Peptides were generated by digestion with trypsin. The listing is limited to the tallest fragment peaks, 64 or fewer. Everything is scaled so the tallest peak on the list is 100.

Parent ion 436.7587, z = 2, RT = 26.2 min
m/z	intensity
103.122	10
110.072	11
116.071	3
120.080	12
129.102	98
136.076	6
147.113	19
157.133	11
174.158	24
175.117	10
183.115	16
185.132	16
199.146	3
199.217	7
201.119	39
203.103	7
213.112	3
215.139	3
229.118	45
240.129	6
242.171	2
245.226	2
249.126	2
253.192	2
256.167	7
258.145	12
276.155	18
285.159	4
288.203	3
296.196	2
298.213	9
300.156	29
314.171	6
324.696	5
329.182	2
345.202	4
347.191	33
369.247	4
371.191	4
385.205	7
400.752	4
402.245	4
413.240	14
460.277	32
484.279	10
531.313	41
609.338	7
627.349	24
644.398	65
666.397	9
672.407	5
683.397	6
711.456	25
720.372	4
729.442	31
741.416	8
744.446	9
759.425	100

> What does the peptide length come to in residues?
8 residues in total.

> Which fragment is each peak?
{"147.113": "y1 +K", "276.155": "y2 +E", "347.191": "y3 +A", "460.277": "y4 +L", "531.313": "y5 +A", "644.398": "y6 +L", "759.425": "y7 +D", "229.118": "b2 +ID", "413.240": "b4 +LA", "129.102": "y1-18", "258.145": "y2-18", "329.182": "y3-18", "741.416": "y7-18", "256.167": "ALA internal", "298.213": "LAL internal", "300.156": "DLA internal", "314.171": "LAE internal", "369.247": "LALA internal"}

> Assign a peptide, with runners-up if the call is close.
IDLALAEK [confident]

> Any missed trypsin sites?
No site was missed.

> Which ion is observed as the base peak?
m/z 759.425 is y7: the last 7 residues (DLALAEK), charge 1+.